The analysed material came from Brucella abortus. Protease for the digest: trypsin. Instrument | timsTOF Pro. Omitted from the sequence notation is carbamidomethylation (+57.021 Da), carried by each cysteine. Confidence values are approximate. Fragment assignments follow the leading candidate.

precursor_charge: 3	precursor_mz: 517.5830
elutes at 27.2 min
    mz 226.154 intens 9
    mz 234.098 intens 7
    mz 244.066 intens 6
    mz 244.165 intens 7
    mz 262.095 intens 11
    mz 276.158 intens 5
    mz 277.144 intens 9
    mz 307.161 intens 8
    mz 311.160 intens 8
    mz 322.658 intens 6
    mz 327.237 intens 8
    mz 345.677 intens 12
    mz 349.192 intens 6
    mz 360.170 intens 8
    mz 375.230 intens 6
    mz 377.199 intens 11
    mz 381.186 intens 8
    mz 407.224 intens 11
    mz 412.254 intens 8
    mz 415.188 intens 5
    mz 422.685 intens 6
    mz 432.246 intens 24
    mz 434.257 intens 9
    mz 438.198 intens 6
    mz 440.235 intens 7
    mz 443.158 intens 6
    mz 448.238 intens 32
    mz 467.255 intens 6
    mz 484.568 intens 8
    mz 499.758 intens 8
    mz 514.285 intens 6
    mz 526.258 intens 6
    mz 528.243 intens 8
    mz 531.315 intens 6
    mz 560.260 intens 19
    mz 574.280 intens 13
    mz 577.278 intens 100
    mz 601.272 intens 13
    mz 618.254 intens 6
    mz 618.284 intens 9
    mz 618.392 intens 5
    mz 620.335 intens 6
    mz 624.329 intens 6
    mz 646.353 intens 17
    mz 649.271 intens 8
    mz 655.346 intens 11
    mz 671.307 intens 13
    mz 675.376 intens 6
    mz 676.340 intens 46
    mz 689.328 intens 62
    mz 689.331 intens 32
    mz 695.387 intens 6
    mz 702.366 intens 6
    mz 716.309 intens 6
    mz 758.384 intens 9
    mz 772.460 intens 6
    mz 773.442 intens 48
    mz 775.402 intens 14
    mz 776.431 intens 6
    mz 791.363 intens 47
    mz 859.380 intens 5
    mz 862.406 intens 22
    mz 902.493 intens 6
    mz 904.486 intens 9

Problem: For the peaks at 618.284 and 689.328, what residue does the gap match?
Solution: Gap of 71.044 observed, consistent with residue mass 71.037 for alanine (A).

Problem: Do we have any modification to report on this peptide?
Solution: Yes, namely oxidation on M1.

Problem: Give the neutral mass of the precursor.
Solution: (m/z − 1.00728) × 3 = 1549.727 Da.

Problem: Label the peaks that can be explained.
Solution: 377.199 = y3, 448.238 = y4, 577.278 = y5, 676.340 = y6, 791.363 = y7, 862.406 = y8, 618.284 = b5, 689.328 = b6, 438.198 = b8^2+, 360.170 = y3-NH3, 560.260 = y5-NH3, 601.272 = b5-NH3, 671.307 = b6-H2O

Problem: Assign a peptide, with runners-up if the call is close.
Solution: M(+15.99)KDLNAADVEAAMR
P(correct): 99%

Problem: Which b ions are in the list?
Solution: b5, b6 and b8.

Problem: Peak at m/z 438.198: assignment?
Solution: For m/z 438.198, the assignment is b8^2+: the first 8 residues (MKDLNAAD), charge 2+.

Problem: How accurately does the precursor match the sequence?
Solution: The deviation from the calculated m/z of 517.5816 is +2.8 ppm.